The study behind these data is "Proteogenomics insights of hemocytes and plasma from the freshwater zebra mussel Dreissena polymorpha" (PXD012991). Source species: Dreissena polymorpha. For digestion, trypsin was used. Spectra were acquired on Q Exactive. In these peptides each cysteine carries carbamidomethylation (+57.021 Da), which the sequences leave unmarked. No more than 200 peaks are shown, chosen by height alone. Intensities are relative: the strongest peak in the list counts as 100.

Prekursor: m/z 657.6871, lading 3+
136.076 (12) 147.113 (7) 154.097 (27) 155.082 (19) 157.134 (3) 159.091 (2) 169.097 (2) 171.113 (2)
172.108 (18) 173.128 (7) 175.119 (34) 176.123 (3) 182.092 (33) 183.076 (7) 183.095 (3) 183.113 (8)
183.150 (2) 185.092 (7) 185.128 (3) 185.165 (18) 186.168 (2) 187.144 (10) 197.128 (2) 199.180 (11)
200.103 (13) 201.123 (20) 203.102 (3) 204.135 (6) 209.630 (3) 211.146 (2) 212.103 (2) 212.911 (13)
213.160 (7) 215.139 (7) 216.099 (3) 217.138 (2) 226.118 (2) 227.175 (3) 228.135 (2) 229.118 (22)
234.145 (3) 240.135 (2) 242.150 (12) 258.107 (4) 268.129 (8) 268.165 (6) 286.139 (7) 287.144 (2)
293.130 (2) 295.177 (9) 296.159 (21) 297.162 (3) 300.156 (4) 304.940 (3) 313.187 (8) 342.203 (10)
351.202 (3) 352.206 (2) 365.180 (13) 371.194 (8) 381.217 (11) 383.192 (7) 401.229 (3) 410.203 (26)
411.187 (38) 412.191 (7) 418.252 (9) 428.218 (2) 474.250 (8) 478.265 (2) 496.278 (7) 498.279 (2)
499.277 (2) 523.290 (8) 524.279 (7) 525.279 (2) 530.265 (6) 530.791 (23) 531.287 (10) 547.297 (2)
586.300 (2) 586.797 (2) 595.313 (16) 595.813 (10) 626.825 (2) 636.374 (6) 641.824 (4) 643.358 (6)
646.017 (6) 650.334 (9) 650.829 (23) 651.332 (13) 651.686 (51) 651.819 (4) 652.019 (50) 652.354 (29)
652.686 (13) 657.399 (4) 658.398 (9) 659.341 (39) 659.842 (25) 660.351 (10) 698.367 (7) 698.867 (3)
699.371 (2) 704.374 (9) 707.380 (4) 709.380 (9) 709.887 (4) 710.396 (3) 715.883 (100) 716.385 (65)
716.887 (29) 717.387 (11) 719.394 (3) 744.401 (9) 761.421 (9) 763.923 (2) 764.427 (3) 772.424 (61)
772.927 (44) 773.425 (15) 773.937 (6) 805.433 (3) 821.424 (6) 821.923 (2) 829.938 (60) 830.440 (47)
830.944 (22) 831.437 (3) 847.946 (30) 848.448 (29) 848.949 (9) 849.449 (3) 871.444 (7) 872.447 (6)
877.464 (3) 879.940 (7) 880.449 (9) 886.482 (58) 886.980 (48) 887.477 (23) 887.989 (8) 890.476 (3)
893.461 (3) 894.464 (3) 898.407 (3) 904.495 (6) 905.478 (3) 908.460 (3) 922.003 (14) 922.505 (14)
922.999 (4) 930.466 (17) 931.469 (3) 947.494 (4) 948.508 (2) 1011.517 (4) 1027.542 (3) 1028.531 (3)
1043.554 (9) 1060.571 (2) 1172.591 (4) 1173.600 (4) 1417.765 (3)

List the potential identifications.
QALDILQELGETLESRR, 99%

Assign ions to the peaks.
157.134	internal AL-CO
171.113	internal LG
172.108	a2
175.119	y1
176.123	y1 iso1
182.092	b2-H2O
183.076	b2-NH3
183.095	b2-H2O iso1
185.128	internal AL
187.144	internal TL-CO
197.128	internal TL-H2O
199.180	internal IL-CO
200.103	b2
201.123	internal LD-CO
209.630	y3²⁺
215.139	internal TL
227.175	internal IL
229.118	internal LD
242.150	internal LQ
258.107	internal QE
295.177	b3-H2O
296.159	b3-NH3
297.162	b3-NH3 iso1
300.156	internal ALD
313.187	b3
342.203	internal LDI
371.194	internal LQE
381.217	y6²⁺
401.229	y3-NH3
410.203	b4-H2O
411.187	b4-NH3
412.191	b4-NH3 iso1
418.252	y3
428.218	b4
474.250	y8²⁺
523.290	b5-H2O
530.265	y4-NH3
530.791	y9²⁺
531.287	y9²⁺ iso1
547.297	y4
595.313	y10²⁺
595.813	y10²⁺ iso1
636.374	b6-H2O
643.358	y5-NH3
650.334	y11-H2O²⁺
650.829	y11-NH3²⁺
651.332	y11-NH3²⁺ iso1
651.686	parent-H2O³⁺
652.019	parent-H2O³⁺ iso1
652.354	parent-H2O³⁺ iso2
652.686	parent-H2O³⁺ iso3
659.341	y11²⁺
659.842	y11²⁺ iso1
715.883	y12²⁺
716.385	y12²⁺ iso1
716.887	y12²⁺ iso2
717.387	y12²⁺ iso3
744.401	y6-NH3
761.421	y6
764.427	b7-H2O
772.424	y13²⁺
772.927	y13²⁺ iso1
773.425	y13²⁺ iso2
821.424	y14-NH3²⁺
821.923	y14-NH3²⁺ iso1
829.938	y14²⁺
830.440	y14²⁺ iso1
830.944	y14²⁺ iso2
886.482	y15²⁺
886.980	y15²⁺ iso1
887.477	y15²⁺ iso2
890.476	y7
894.464	b8-NH3
922.003	y16²⁺
922.505	y16²⁺ iso1
922.999	y16²⁺ iso2
930.466	y8-NH3
931.469	y8-NH3 iso1
947.494	y8
1043.554	y9-NH3
1060.571	y9
1172.591	y10-NH3
1173.600	y10-NH3 iso1

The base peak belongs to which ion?
Identity of m/z 715.883: y12²⁺ - the last 12 residues (LQELGETLESRR), charge 2+.